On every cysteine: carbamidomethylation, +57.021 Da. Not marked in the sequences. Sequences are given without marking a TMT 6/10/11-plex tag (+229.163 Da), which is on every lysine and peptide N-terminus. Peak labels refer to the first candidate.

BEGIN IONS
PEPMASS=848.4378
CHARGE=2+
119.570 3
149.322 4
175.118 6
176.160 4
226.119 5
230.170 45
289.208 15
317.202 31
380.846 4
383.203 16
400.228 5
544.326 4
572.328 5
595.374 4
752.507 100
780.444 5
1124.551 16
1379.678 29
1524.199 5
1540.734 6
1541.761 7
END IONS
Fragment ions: [(175.118, "y1 +R"), (400.228, "y3 +PQ"), (780.444, "y7"), (1124.551, "y10 +PSC"), (1379.678, "y13 +PAS"), (317.202, "b1 +S"), (572.328, "b4 +PAS"), (383.203, "y3-NH3"), (289.208, "a1"), (544.326, "a4"), (230.170, "intact tag")]
Best match: SPASPSCPSPVPQR - 90%
Mods: only the fixed ones
Calculated monoisotopic mass: 1694.8613 Da
Mass error: -0.1 ppm
Bonds covered: 5 of 13
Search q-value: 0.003
Protein match: TANK-binding kinase 1-binding protein 1 (TBKBP1, A7MCY6)
Position in protein: 385-398
Species: Homo sapiens
Precursor neutral mass: 1694.861 Da

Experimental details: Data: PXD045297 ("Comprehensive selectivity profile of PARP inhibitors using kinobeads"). Sample species: Homo sapiens. The proteins underwent trypsin digestion.